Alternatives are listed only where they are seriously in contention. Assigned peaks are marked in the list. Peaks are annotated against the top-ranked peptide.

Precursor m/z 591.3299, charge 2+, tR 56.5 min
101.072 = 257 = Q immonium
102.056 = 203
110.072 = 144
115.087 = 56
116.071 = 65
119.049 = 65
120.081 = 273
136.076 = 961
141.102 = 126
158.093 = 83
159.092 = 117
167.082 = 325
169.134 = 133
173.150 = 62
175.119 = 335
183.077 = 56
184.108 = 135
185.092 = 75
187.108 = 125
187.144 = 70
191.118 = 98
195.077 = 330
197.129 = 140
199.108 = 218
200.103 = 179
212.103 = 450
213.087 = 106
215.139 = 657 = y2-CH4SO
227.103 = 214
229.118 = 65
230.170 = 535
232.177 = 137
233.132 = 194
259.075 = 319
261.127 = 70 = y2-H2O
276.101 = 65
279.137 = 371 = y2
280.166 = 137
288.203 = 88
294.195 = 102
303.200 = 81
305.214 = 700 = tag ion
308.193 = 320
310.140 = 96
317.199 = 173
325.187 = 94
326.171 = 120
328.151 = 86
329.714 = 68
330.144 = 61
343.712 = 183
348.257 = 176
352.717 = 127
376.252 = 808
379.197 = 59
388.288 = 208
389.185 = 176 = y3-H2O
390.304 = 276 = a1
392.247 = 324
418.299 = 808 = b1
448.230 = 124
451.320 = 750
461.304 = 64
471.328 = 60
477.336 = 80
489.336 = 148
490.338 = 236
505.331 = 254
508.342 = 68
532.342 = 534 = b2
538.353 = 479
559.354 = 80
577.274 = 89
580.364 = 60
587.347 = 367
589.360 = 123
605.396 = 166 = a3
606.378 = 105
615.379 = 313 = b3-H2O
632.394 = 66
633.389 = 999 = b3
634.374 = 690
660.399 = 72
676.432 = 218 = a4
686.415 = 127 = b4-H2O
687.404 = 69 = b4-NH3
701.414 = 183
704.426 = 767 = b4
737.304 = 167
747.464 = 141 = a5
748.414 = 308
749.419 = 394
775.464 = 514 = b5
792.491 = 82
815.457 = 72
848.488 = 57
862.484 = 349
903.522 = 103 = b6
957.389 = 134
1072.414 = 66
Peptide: (+304.21)-LNTAAQM(+15.99)L, probability 98%
Formula: C44[13C]7H89N11[15N]2O16S; Monoisotopic mass: 1180.6446 Da; Error: +0.5 ppm; Bond coverage: 6 of 7; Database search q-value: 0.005

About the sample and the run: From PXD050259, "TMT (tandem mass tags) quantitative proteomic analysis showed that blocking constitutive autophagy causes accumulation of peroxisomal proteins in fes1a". The biological source of the sample is Arabidopsis thaliana. Experimental condition: material: seedlings; medium: MS solid medium. Enzymatic digestion was performed using trypsin. MS instrument: Q Exactive HF | fragmentation: HCD.